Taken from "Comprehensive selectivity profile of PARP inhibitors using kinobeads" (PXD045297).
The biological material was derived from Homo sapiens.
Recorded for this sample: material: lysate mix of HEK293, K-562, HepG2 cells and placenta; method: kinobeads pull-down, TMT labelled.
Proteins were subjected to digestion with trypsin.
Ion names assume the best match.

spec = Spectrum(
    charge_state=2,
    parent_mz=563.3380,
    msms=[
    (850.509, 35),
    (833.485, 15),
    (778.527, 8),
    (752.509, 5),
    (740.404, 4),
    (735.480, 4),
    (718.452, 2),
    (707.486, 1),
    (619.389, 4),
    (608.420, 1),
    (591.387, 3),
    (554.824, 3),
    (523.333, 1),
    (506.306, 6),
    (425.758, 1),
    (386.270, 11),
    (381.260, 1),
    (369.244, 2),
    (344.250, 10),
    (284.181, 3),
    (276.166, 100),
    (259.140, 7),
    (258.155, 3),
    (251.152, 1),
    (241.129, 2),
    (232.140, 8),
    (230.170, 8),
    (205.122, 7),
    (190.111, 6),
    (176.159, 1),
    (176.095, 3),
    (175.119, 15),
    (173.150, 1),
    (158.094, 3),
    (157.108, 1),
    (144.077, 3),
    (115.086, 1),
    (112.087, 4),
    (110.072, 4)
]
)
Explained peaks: 110.072: imm. H, 112.087: imm. R-NH3, 157.108: y(1)-H2O, 158.094: y(1)-NH3, 175.119: y(1), 230.170: whole tag, 251.152: int. HI, 258.155: y(2)-H2O, 259.140: y(2)-NH3, 276.166: y(2), 386.270: b(1), 425.758: b(5)^2, 506.306: b(2)-NH3, 523.333: b(2), 554.824: precursor-NH3^2, 608.420: a(3), 619.389: b(3)-NH3, 707.486: a(4), 718.452: b(4)-NH3, 735.480: b(4), 740.404: y(6), 833.485: b(5)-NH3, 850.509: b(5)
Suggested sequence: [TMT6plex]-RHIVDTR
How sure: 98%
Mods: a TMT 6/10/11-plex tag on the N-terminus | Monoisotopic mass: 1124.6617 Da | Share of listed intensity explained: 78% | From protein: cGMP-dependent protein kinase 1 (PRKG1, Q13976) | Organism: Homo sapiens | Neutral mass: 1124.661 Da